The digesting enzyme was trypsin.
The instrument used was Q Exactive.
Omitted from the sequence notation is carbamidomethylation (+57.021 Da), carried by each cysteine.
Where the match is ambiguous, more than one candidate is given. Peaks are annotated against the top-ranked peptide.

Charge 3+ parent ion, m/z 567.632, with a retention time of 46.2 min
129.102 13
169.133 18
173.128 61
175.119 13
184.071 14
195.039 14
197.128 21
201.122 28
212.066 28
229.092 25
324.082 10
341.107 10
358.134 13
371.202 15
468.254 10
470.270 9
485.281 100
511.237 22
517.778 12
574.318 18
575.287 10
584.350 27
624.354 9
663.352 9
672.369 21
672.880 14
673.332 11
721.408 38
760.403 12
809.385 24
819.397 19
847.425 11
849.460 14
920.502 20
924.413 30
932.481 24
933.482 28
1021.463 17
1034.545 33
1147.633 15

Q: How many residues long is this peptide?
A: The peptide is 15 residues long.

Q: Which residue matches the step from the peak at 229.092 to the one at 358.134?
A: The residue mass of glutamate (E) is 129.043, which matches the gap of 129.042.

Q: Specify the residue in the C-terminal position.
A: Residue: arginine (R).

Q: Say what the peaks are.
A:
- 175.119: y1+
- 485.281: y4+
- 584.350: y5+
- 721.408: y6+
- 849.460: y7+
- 920.502: y8+
- 1034.545: y9+
- 517.778: y9++
- 1147.633: y10+
- 574.318: y10++
- 229.092: b2+
- 358.134: b3+
- 371.202: y3-NH3+
- 468.254: y4-NH3+
- 212.066: b2-NH3+
- 341.107: b3-NH3+
- 169.133: int. PV-CO
- 197.128: int. PV

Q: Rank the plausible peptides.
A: NNEPVINAQHVPVNR
Match confidence: 99%
Apparently also in the isolation window: IPDSFQNSAR, charge 2, m/z 567.78; its peaks: y5+ 575.287, y7+ 809.385, y8+ 924.413, y9+ 1021.463